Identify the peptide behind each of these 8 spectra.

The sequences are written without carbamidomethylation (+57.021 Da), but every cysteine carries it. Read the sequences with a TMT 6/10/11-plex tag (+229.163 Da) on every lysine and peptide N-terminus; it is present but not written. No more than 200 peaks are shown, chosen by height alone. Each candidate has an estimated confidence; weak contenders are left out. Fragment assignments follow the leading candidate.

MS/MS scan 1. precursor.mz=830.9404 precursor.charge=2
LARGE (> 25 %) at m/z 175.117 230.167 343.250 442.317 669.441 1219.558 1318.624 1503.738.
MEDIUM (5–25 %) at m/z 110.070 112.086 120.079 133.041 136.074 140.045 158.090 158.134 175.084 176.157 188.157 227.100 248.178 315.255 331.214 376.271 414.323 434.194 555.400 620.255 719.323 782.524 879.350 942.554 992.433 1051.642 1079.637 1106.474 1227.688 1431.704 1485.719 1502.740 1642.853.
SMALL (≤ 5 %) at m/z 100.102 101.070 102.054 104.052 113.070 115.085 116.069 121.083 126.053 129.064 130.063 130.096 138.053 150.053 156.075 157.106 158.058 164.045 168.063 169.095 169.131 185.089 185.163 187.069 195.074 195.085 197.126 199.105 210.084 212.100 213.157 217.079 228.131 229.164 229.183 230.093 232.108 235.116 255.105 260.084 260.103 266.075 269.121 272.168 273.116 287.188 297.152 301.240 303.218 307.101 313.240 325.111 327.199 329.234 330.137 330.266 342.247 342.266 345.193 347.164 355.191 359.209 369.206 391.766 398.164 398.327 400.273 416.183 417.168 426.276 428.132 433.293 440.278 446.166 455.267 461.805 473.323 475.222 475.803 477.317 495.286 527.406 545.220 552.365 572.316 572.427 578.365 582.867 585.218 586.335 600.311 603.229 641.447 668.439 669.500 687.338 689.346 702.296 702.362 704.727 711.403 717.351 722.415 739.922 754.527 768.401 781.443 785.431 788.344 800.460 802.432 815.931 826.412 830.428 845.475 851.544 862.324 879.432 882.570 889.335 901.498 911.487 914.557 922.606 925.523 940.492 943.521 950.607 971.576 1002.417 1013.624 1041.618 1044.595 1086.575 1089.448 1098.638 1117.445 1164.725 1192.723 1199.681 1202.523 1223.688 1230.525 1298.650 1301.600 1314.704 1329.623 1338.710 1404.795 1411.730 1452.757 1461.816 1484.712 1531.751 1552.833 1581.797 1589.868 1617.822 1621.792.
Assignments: 102.054 [immonium E], 112.086 [immonium R-NH3], 133.041 [immonium C(cam)], 157.106 [y1-H2O+], 158.090 [y1-NH3+], 175.117 [y1+], 185.163 [int(VL-CO)], 187.069 [int(GE)], 213.157 [int(VL)], 217.079 [int(ES)], 228.131 [int(LN)], 230.167 [tag ion], 232.108 [int(CV-CO)], 260.084 [int(SGD)], 260.103 [int(CV)], 273.116 [y2-NH3+], 315.255 [a1+], 327.199 [int(VLN)], 330.137 [y3-NH3+], 343.250 [b1+], 347.164 [y3+], 414.323 [a2+], 416.183 [y4-H2O+], 417.168 [y4-NH3+], 434.194 [y4+], 440.278 [int(VLNI)], 442.317 [b2+], 446.166 [int(CVGE)], 527.406 [a3+], 545.220 [y5-H2O+], 555.400 [b3+], 603.229 [y6-NH3+], 620.255 [y6+], 641.447 [a4+], 669.441 [b4+], 702.296 [y7-NH3+], 719.323 [y7+], 754.527 [a5+], 782.524 [b5+], 862.324 [y8-NH3+], 879.350 [y8+], 914.557 [a6+], 925.523 [b6-NH3+], 942.554 [b6+], 992.433 [y9+], 1013.624 [a7+], 1041.618 [b7+], 1089.448 [y10-NH3+], 1098.638 [b8+], 1106.474 [y10+], 1199.681 [a9+], 1202.523 [y11-NH3+], 1219.558 [y11+], 1227.688 [b9+], 1301.600 [y12-NH3+], 1314.704 [b10+], 1318.624 [y12+]
Putative peptide: LVLNICVGESGDR (0.99)
Calculated monoisotopic mass: 1659.8817 Da
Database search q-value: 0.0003
Organism: Nematostella vectensis

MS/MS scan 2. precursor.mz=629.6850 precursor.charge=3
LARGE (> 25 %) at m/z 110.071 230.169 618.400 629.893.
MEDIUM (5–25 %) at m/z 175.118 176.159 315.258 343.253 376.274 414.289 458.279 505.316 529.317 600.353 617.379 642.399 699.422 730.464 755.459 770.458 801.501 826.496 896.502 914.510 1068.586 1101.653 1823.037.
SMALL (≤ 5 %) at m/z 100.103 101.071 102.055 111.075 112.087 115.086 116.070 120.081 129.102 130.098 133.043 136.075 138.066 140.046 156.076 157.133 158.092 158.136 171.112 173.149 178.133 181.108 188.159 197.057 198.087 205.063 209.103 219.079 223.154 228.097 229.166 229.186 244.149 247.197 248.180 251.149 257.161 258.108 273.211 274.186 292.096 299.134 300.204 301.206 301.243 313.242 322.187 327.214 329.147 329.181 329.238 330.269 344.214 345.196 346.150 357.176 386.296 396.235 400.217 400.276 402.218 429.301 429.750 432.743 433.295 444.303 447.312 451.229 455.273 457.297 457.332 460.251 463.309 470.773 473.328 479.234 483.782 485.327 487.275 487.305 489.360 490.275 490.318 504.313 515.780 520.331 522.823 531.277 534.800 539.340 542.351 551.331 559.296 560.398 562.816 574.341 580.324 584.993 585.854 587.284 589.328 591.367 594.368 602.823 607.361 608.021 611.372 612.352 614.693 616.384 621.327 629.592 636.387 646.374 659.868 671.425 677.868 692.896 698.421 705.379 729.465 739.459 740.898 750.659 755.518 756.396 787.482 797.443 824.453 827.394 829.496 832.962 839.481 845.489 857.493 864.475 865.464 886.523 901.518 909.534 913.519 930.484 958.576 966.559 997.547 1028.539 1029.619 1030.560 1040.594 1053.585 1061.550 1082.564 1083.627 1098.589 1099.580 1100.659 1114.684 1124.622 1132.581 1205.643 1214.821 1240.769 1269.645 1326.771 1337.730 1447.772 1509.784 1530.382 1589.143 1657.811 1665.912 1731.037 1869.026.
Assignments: 102.055 [immonium E], 110.071 [immonium H], 111.075 [immonium H 13C], 171.112 [int(VA)], 181.108 [int(AH-CO)], 205.063 [int(GM[+15.9949])], 209.103 [int(AH)], 219.079 [int(M[+15.9949]A)], 223.154 [int(HL-CO)], 230.169 [tag ion], 251.149 [int(HL)], 258.108 [int(AAD)], 292.096 [int(SGM[+15.9949])], 315.258 [a1+], 322.187 [int(AHL)], 343.253 [b1+], 357.176 [int(AADV)], 376.274 [y1+], 386.296 [a2+], 414.289 [b2+], 451.229 [int(AHLE)], 457.332 [a3+], 483.782 [y7-CH4SO++], 485.327 [b3+], 487.305 [y2-H2O+], 505.316 [y2+], 515.780 [y7++], 559.296 [y8++], 600.353 [b4+], 618.400 [y3+], 671.425 [a5+], 699.422 [b5+], 755.459 [y4+], 770.458 [b6+], 826.496 [y5+], 829.496 [a7+], 839.481 [b7-H2O+], 857.493 [b7+], 886.523 [a8+], 896.502 [b8-H2O+], 909.534 [y6-CH4SO+], 914.510 [b8+], 966.559 [y7-CH4SO+], 997.547 [b9-CH4SO+], 1030.560 [y7+], 1053.585 [y8-CH4SO+], 1061.550 [b9+], 1068.586 [b10-CH4SO+], 1099.580 [y8-H2O+], 1124.622 [y9-CH4SO+], 1132.581 [b10+], 1205.643 [b11-CH4SO+], 1269.645 [b11+], 1447.772 [b13-CH4SO+]
Putative peptide: IAADVASGM[+15.9949]AHLEK (0.99)
Calculated monoisotopic mass: 1886.0337 Da
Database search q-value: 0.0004
Organism: Nematostella vectensis

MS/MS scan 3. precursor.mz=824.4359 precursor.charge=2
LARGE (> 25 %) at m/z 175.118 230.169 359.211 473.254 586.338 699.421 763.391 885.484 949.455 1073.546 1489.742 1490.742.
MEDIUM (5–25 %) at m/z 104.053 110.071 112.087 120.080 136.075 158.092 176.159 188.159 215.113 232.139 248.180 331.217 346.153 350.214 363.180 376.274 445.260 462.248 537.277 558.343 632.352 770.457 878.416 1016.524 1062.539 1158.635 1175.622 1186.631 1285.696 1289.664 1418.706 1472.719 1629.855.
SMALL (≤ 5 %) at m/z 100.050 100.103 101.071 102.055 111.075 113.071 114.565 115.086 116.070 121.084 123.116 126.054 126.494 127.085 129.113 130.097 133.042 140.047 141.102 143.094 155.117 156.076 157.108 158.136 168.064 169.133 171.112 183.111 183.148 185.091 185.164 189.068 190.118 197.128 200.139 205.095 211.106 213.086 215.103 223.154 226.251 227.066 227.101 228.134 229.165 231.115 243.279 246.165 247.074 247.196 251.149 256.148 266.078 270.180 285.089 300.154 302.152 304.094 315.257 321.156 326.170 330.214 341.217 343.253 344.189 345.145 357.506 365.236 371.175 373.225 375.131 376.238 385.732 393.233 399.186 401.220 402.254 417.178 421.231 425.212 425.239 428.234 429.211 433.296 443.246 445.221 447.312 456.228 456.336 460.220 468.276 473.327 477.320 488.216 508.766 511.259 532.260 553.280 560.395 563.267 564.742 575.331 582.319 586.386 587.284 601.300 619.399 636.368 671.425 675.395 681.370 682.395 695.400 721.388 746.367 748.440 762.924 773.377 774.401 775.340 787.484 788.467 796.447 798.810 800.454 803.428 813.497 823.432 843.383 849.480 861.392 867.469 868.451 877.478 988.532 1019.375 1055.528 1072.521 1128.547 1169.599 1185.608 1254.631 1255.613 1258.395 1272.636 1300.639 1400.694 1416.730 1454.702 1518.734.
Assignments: 102.055 [immonium E], 104.053 [immonium M], 112.087 [immonium R-NH3], 129.113 [immonium R], 157.108 [y1-H2O+], 158.092 [y1-NH3+], 171.112 [int(GL)], 175.118 [y1+], 189.068 [int(MG)], 200.139 [int(NL-CO)], 215.113 [y2-NH3+], 228.134 [int(NL)], 230.169 [tag ion], 231.115 [int(VM)], 232.139 [y2+], 247.074 [int(DM)], 270.180 [int(GLV)], 300.154 [int(IAD)], 302.152 [int(MGL)], 304.094 [int(DMG)], 331.217 [a1+], 341.217 [int(NLI)], 346.153 [y3-NH3+], 359.211 [b1+], 363.180 [y3+], 375.131 [int(ADMG)], 401.220 [int(MGLV)], 417.178 [int(DMGL)], 445.221 [y4-NH3+], 445.260 [a2+], 456.228 [b2-NH3+], 462.248 [y4+], 473.254 [b2+], 558.343 [a3+], 575.331 [y5+], 586.338 [b3+], 632.352 [y6+], 671.425 [a4+], 682.395 [b4-NH3+], 699.421 [b4+], 746.367 [y7-NH3+], 763.391 [y7+], 770.457 [b5+], 861.392 [y8-NH3+], 867.469 [b6-H2O+], 868.451 [b6-NH3+], 878.416 [y8+], 885.484 [b6+], 949.455 [y9+], 988.532 [a7+], 1016.524 [b7+], 1055.528 [b8-H2O+], 1062.539 [y10+], 1073.546 [b8+], 1158.635 [a9+], 1169.599 [b9-NH3+], 1175.622 [y11+], 1186.631 [b9+], 1272.636 [y12-NH3+], 1285.696 [b10+], 1289.664 [y12+], 1416.730 [b11+]
Putative peptide: ENLIADMGLVMGR (0.90)
Calculated monoisotopic mass: 1646.8687 Da
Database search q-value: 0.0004
Organism: Nematostella vectensis

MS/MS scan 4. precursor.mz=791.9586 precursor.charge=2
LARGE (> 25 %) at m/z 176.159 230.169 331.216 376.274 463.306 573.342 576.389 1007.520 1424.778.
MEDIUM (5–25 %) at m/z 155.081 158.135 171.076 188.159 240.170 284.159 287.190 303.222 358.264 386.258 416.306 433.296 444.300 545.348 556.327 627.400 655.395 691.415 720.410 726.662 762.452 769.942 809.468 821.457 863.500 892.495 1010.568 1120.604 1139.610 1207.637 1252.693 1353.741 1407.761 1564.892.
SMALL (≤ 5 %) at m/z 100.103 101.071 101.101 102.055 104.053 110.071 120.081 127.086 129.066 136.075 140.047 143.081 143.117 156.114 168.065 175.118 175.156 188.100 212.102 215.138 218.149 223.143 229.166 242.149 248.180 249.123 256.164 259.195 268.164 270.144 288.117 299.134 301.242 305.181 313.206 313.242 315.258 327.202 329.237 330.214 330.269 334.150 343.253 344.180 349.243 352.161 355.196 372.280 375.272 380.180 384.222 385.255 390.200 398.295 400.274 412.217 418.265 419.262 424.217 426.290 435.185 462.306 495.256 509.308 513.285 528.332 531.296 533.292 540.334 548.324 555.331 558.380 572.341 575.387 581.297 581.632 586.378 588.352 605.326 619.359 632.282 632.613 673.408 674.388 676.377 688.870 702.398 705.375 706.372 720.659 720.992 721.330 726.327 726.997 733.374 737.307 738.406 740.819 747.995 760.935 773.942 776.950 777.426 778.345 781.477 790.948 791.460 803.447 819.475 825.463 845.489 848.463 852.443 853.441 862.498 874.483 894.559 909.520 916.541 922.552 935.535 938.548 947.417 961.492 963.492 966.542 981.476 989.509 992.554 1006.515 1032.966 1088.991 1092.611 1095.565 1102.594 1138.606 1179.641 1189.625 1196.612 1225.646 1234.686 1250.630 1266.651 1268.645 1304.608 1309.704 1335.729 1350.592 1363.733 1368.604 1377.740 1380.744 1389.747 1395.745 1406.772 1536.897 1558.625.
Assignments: 102.055 [immonium E], 120.081 [immonium F], 230.169 [tag ion], 249.123 [int(FT)], 288.117 [int(TAD)], 303.222 [a1+], 331.216 [b1+], 358.264 [y1-H2O+], 376.274 [y1+], 390.200 [int(LEF)], 416.306 [a2+], 426.290 [b2-H2O+], 435.185 [int(FTAD)], 444.300 [b2+], 463.306 [y2+], 545.348 [a3+], 555.331 [b3-H2O+], 558.380 [y3-H2O+], 573.342 [b3+], 576.389 [y3+], 673.408 [y4-H2O+], 674.388 [y4-NH3+], 691.415 [y4+], 702.398 [b4-H2O+], 720.410 [b4+], 762.452 [y5+], 803.447 [b5-H2O+], 821.457 [b5+], 845.489 [y6-H2O+], 863.500 [y6+], 874.483 [b6-H2O+], 892.495 [b6+], 989.509 [b7-H2O+], 992.554 [y7-H2O+], 1007.520 [b7+], 1010.568 [y7+], 1092.611 [a8+], 1102.594 [b8-H2O+], 1120.604 [b8+], 1139.610 [y8+], 1179.641 [a9+], 1189.625 [b9-H2O+], 1207.637 [b9+], 1234.686 [y9-H2O+], 1252.693 [y9+]
Putative peptide: TLEFTADLSK (0.99)
Calculated monoisotopic mass: 1581.9020 Da
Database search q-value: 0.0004
Organism: Nematostella vectensis

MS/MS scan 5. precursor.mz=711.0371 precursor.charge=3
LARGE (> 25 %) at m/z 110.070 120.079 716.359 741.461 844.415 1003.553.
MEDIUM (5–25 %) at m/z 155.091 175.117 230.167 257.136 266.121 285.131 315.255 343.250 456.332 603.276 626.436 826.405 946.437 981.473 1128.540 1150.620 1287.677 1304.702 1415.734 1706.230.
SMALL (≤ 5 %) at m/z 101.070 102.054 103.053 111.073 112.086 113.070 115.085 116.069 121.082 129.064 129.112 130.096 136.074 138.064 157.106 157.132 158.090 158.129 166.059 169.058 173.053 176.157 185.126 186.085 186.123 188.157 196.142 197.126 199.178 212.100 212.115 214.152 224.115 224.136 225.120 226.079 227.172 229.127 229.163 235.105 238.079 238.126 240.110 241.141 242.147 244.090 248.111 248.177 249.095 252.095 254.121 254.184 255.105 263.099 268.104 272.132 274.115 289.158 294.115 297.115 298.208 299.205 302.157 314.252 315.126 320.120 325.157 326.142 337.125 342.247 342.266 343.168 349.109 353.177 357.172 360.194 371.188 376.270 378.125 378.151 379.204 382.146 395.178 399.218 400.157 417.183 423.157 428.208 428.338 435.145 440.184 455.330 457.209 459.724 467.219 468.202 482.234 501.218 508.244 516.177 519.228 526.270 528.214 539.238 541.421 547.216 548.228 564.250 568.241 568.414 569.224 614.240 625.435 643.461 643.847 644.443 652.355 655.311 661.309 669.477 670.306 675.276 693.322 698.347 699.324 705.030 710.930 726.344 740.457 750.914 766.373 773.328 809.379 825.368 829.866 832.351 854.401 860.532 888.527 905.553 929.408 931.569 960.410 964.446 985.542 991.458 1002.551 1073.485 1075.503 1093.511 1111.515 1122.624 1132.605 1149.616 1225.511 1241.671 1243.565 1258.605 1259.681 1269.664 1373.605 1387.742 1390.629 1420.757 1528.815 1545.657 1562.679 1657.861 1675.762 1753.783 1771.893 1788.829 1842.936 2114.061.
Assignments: 101.070 [immonium Q], 102.054 [immonium E], 110.070 [immonium H], 111.073 [immonium H 13C], 112.086 [immonium R-NH3], 120.079 [immonium F], 121.082 [immonium F 13C], 129.112 [immonium R], 157.106 [y1-H2O+], 158.090 [y1-NH3+], 173.053 [int(GD)], 175.117 [y1+], 186.085 [int(NA)], 199.178 [int(IL-CO)], 214.152 [int(QI-CO)], 226.079 [int(EN-H2O)], 227.172 [int(IL)], 230.167 [tag ion], 235.105 [int(DF-CO)], 238.126 [int(HQ-CO)], 242.147 [int(QI)], 244.090 [int(EN)], 257.136 [int(FH-CO)], 263.099 [int(DF)], 266.121 [int(HQ)], 272.132 [y2-NH3+], 285.131 [int(FH)], 289.158 [y2+], 297.115 [int(ENA-H2O)], 315.126 [int(ENA)], 315.255 [a1+], 320.120 [int(GDF)], 343.168 [y3-NH3+], 343.250 [b1+], 353.177 [int(QIE-H2O)], 357.172 [int(IEN)], 360.194 [y3+], 371.188 [int(QIE)], 378.125 [int(DFD)], 379.204 [int(HQI)], 399.218 [int(ILGD)], 400.157 [int(DFH)], 428.208 [int(IENA)], 428.338 [a2+], 435.145 [int(GDFD)], 456.332 [b2+], 457.209 [y4-NH3+], 482.234 [y8-H2O++], 508.244 [int(HQIE)], 526.270 [int(FHQI)], 528.214 [int(DFHQ)], 541.421 [a3+], 603.276 [y5+], 626.436 [b4+], 698.347 [y6-H2O+], 705.030 [p-H2O+++], 716.359 [y6+], 741.461 [b5+], 773.328 [y13-NH3++], 826.405 [y7-H2O+], 829.866 [y14-NH3++], 844.415 [y7+], 860.532 [a6+], 888.527 [b6+], 964.446 [y8-NH3+], 981.473 [y8+], 985.542 [b7-H2O+], 1003.553 [b7+], 1111.515 [y9-NH3+], 1122.624 [a8+], 1128.540 [y9+], 1132.605 [b8-H2O+], 1150.620 [b8+], 1243.565 [y10+], 1259.681 [a9+], 1269.664 [b9-H2O+], 1287.677 [b9+], 1373.605 [y11-NH3+], 1387.742 [a10+], 1390.629 [y11+], 1415.734 [b10+], 1528.815 [b11+], 1545.657 [y13-NH3+], 1562.679 [y13+], 1657.861 [b12+], 1675.762 [y14+], 1771.893 [b13+], 1788.829 [y15+], 1842.936 [b14+]
Putative peptide: IILGDFDFHQIENANR (0.99)
Calculated monoisotopic mass: 2130.1061 Da
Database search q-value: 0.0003
Organism: Nematostella vectensis

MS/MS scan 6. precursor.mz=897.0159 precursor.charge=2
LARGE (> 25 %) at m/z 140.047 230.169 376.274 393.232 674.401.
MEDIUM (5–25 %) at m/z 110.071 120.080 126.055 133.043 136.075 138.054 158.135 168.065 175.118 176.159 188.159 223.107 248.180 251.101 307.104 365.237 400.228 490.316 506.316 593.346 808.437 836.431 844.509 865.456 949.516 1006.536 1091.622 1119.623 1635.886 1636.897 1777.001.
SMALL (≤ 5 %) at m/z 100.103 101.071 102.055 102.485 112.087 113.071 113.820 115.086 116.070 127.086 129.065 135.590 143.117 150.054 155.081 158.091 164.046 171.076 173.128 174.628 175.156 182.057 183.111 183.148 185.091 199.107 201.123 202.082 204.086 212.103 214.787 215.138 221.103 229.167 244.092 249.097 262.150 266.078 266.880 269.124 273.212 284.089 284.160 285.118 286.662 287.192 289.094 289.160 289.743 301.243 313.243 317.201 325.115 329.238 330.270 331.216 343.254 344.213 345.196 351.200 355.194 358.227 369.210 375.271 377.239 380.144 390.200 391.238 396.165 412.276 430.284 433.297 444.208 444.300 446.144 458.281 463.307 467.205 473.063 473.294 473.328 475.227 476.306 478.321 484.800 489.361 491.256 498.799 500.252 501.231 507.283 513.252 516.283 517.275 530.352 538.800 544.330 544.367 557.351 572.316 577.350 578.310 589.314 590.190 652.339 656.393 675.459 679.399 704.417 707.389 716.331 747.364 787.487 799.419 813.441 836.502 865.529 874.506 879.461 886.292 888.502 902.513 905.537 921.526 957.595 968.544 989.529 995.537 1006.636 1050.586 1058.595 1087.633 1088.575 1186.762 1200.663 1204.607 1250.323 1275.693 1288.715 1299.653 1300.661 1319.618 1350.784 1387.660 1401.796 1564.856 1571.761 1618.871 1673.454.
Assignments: 102.055 [immonium E], 136.075 [immonium Y], 230.169 [tag ion], 355.194 [int(GIPS)], 365.237 [a1+], 376.274 [y1+], 393.232 [b1+], 444.208 [int(LSNE)], 473.294 [y2-NH3+], 478.321 [a2+], 490.316 [y2+], 506.316 [b2+], 577.350 [y3+], 593.346 [b3+], 656.393 [y4-H2O+], 674.401 [y4+], 679.399 [a4+], 707.389 [b4+], 787.487 [y5+], 808.437 [a5+], 836.431 [b5+], 844.509 [y6+], 888.502 [p-NH3++], 921.526 [a6+], 949.516 [b6+], 957.595 [y7+], 1006.536 [b7+], 1091.622 [a8+], 1119.623 [b8+], 1200.663 [y9+]
Putative peptide: YLSNELGIPSNK (0.99)
Calculated monoisotopic mass: 1792.0136 Da
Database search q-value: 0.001
Organism: Nematostella vectensis

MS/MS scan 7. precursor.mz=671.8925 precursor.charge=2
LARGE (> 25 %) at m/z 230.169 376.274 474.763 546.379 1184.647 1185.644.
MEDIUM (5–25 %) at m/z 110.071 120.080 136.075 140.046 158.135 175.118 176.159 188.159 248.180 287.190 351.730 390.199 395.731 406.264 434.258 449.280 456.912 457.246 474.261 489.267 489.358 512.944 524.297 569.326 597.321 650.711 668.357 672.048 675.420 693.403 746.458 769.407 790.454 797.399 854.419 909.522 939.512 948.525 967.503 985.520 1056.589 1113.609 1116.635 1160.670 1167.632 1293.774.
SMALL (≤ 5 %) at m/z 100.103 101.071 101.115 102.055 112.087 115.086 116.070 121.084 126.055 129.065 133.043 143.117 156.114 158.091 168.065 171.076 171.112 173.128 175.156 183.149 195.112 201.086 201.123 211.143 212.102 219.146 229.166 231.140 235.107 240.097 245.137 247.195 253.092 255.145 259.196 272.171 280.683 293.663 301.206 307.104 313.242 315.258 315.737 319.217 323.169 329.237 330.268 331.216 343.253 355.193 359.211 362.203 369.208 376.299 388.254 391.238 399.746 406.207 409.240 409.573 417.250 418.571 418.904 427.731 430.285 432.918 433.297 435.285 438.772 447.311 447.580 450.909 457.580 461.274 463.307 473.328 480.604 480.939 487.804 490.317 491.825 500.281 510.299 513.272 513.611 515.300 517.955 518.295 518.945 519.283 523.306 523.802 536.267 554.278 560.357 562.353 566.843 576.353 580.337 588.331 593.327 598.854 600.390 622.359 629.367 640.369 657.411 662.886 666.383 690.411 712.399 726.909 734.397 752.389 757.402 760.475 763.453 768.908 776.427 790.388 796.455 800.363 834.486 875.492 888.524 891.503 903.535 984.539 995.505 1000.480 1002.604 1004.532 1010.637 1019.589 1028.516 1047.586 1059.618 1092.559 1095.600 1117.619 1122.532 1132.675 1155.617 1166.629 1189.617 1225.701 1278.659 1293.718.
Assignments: 102.055 [immonium E], 120.080 [immonium F], 121.084 [immonium F 13C], 136.075 [immonium Y], 230.169 [tag ion], 259.196 [a1+], 287.190 [b1+], 376.274 [y1+], 406.264 [a2+], 434.258 [b2+], 489.358 [y2+], 546.379 [y3+], 569.326 [a3+], 597.321 [b3+], 657.411 [y4-H2O+], 662.886 [p-H2O++], 668.357 [b4+], 675.420 [y4+], 746.458 [y5+], 769.407 [a5+], 797.399 [b5+], 854.419 [b6+], 891.503 [y6-H2O+], 909.522 [y6+], 939.512 [a7+], 967.503 [b7+], 1056.589 [y7+]
Putative peptide: GFYAEGLK (0.99)
Calculated monoisotopic mass: 1341.7698 Da
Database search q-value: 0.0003
Organism: Nematostella vectensis

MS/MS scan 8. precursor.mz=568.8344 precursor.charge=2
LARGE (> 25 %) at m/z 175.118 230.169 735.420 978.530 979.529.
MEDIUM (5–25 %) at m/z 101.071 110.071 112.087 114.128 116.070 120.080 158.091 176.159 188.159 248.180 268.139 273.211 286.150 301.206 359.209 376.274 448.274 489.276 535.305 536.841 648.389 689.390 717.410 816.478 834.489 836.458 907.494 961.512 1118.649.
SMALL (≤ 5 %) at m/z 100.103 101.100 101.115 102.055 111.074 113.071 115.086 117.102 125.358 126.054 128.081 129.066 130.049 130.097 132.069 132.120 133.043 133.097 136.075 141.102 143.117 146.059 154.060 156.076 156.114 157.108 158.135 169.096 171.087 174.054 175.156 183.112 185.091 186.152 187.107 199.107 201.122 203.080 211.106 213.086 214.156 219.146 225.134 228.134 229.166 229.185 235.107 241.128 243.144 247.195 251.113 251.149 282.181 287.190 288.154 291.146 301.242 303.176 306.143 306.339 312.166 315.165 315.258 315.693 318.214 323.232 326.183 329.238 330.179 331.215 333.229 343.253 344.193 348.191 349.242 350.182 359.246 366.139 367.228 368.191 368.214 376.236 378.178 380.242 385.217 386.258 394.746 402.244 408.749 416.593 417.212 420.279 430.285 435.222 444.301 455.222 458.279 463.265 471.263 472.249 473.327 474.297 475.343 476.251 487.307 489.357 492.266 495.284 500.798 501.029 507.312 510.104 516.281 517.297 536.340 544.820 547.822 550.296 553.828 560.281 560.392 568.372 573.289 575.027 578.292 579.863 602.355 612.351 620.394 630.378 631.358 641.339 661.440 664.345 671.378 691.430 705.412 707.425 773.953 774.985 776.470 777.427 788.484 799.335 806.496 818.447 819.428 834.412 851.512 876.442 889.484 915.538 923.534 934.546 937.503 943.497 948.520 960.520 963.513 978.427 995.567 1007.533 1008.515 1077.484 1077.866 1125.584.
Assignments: 101.071 [immonium Q], 112.087 [immonium R-NH3], 120.080 [immonium F], 157.108 [y1-H2O+], 158.091 [y1-NH3+], 169.096 [int(SV-H2O)], 175.118 [y1+], 183.112 [int(SL-H2O)], 187.107 [int(SV)], 201.122 [int(SL)], 228.134 [int(VQ)], 230.169 [tag ion], 235.107 [int(FS)], 273.211 [a1+], 286.150 [y2-NH3+], 288.154 [int(SLS)], 301.206 [b1+], 303.176 [y2+], 315.165 [int(SVQ)], 330.179 [int(FSL-H2O)], 348.191 [int(FSL)], 385.217 [y3-NH3+], 402.244 [y3+], 420.279 [a2+], 435.222 [int(FSLS)], 448.274 [b2+], 471.263 [y4-H2O+], 472.249 [y4-NH3+], 489.276 [y4+], 507.312 [a3+], 517.297 [b3-H2O+], 535.305 [b3+], 602.355 [y5+], 620.394 [a4+], 630.378 [b4-H2O+], 648.389 [b4+], 671.378 [y6-H2O+], 689.390 [y6+], 707.425 [a5+], 717.410 [b5-H2O+], 735.420 [b5+], 806.496 [a6+], 816.478 [b6-H2O+], 818.447 [y7-H2O+], 819.428 [y7-NH3+], 834.489 [b6+], 836.458 [y7+]
Putative peptide: AFSLSVQR (0.99)
Calculated monoisotopic mass: 1135.6552 Da
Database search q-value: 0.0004
Organism: Nematostella vectensis

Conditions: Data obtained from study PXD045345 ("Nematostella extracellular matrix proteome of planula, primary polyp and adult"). Species: Nematostella vectensis. Cleavage enzyme: trypsin. The mass spectrometer used for acquisition was Q Exactive.